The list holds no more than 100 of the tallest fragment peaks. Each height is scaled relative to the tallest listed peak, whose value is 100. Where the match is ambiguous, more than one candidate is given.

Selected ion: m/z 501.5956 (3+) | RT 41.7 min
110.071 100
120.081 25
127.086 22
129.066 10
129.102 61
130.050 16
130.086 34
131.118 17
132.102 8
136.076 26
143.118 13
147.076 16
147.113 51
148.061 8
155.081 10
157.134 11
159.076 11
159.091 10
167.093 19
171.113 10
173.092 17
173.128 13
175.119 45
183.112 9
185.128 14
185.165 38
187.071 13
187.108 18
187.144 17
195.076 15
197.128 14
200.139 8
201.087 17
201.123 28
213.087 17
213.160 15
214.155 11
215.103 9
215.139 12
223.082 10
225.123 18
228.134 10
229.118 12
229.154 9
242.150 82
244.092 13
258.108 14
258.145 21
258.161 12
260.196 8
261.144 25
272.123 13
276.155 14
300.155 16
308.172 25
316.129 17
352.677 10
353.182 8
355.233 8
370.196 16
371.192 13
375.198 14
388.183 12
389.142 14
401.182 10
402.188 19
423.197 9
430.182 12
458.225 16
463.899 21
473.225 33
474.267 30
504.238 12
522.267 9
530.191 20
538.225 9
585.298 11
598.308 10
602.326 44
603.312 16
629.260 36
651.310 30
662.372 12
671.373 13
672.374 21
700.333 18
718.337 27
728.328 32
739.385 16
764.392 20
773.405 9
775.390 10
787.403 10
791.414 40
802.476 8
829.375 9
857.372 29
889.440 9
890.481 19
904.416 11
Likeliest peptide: [Carbamidomethyl]-LHDVELHQVAER, 50% / LH[Carbamidomethyl]DVELHQVAER, 40%
Measured neutral mass: 1501.765 Da
Annotation (first sequence): 110.071 imm. H | 143.118 a1 | 171.113 b1 | 175.119 y1 | 300.155 VAE internal | 308.172 b2 | 370.196 y6^2+ | 375.198 y3 | 423.197 b3 | 474.267 y4 | 522.267 b4 | 585.298 y5-17 | 598.308 y10^2+ | 602.326 y5 | 651.310 b5 | 739.385 y6 | 764.392 b6

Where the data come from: Derived from Bos taurus. The sample: material: rod outer segment membranes. The protease used was trypsin. Fragmentation was carried out by HCD, with Orbitrap Exploris 480 as the instrument.